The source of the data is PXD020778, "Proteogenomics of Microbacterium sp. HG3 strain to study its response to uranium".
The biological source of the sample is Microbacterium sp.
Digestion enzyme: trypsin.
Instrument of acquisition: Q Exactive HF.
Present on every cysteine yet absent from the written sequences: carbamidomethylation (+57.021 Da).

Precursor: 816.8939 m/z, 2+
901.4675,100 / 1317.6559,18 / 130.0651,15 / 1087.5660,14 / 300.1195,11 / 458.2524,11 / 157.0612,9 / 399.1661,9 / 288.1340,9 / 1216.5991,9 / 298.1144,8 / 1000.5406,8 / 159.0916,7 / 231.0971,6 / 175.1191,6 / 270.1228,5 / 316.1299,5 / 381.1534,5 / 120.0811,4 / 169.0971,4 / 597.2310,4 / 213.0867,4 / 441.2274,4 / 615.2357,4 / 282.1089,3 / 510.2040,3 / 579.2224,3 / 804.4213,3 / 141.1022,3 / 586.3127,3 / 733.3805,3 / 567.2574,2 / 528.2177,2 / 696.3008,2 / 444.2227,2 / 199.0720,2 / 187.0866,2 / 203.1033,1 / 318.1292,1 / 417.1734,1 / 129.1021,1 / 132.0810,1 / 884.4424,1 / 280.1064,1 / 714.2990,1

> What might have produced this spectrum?
EWTESVPAFQPWR, 99%

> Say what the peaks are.
y7 901.4675 | y11 1317.6559 | y9 1087.5660 | int. TES-H2O 300.1195 | y3 458.2524 | b3-H2O 399.1661 | a2 288.1340 | y10 1216.5991 | b2-H2O 298.1144 | y8 1000.5406 | immonium W 159.0916 | int. TE 231.0971 | y1 175.1191 | b2 316.1299 | immonium F 120.0811 | int. PA 169.0971 | int. TE-H2O 213.0867 | y3-NH3 441.2274 | b5-H2O 615.2357 | y6 804.4213 | int. PA-CO 141.1022 | y4 586.3127 | y5 733.3805 | b4-H2O 528.2177 | int. PAFQ 444.2227 | int. TE-CO 203.1033 | int. TES 318.1292 | b3 417.1734 | y7-NH3 884.4424 | b6-H2O 714.2990

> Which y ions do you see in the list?
y1, y3, y4, y5, y6, y7, y8, y9, y10 and y11.